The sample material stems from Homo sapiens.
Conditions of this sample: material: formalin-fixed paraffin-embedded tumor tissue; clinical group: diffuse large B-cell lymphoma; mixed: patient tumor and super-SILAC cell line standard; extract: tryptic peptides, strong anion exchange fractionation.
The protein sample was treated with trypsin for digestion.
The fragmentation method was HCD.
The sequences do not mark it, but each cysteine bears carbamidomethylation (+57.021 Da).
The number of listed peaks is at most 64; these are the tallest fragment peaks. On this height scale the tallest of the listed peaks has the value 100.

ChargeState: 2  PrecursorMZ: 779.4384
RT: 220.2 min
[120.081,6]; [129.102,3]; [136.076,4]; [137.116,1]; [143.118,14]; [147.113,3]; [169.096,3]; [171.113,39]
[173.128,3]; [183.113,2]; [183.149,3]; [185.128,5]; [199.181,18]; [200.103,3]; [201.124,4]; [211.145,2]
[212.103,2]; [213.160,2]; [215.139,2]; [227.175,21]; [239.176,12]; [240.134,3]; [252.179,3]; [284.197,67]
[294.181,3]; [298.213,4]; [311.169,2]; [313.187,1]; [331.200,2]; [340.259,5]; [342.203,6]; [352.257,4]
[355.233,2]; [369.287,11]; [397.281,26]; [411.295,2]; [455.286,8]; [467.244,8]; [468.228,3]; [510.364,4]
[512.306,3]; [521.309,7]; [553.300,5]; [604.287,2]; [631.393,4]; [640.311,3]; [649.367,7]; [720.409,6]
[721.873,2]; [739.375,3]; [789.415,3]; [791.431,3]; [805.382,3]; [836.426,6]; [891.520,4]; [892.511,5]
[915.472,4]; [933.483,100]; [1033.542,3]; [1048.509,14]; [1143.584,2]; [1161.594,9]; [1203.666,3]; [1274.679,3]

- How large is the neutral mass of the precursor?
  First m/z − 1.00728, then × 2: 1556.862 Da.

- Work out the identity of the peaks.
  y8 933.483; b3 284.197; b2 171.113; b4 397.281; int LL 227.175; int LL-CO 199.181; a2 143.118; y9 1048.509; a4 369.287; y10 1161.594; int LLLN[+0.9840] 455.286; y8^2 467.244; y7 836.426; int LLN[+0.9840] 342.203; F immonium 120.081; y5 553.300; int LLL 340.259; b5 510.364; y8-H2O 915.472; int PPWS 468.228; int PPWSTA 640.311; y2 294.181; y1-H2O 129.102; y6 739.375; y11 1274.679; y1 147.113; int VL 213.160; y10-H2O 1143.584

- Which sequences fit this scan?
  1. AVLLLN[+0.9840]PPWSTAFK (confident)

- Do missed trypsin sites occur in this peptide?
  Missed sites: 0.